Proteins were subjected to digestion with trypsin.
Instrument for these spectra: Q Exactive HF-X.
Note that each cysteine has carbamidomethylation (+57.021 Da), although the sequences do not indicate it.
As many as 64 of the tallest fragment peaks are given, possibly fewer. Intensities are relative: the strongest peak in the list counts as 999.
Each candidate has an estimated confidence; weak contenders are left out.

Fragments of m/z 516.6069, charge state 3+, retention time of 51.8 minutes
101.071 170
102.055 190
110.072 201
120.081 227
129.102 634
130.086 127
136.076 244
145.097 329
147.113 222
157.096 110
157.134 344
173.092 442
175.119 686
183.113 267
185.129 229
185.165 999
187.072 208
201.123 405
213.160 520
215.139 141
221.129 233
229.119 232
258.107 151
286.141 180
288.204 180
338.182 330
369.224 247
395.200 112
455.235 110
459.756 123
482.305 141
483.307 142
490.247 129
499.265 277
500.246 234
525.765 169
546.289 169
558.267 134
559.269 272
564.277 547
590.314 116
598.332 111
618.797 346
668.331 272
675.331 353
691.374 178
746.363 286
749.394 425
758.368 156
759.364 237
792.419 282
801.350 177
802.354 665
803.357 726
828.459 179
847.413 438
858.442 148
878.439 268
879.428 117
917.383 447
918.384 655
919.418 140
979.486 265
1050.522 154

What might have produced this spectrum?
VLVGEATEGKPEYR (confidence 0.99)

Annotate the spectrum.
y1 +R (175.119), y2 +Y (338.182), y4 +PE (564.277), y6 +GK (749.394), y7 +E (878.439), y8 +T (979.486), y8^2 (490.247), y9 +A (1050.522), y9^2 (525.765), y11^2 +GE (618.797), y12^2 +V (668.331), b2 +VL (213.160), a2 (185.165), GEA internal (258.107), VGE internal (286.141), immonium E (102.055), immonium Y (136.076)

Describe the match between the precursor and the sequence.
Theoretical m/z 516.6070; mass error -0.2 ppm.

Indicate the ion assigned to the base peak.
At m/z 185.165 the ion is a2, which denotes the first 2 residues (VL), charge 1+, minus CO.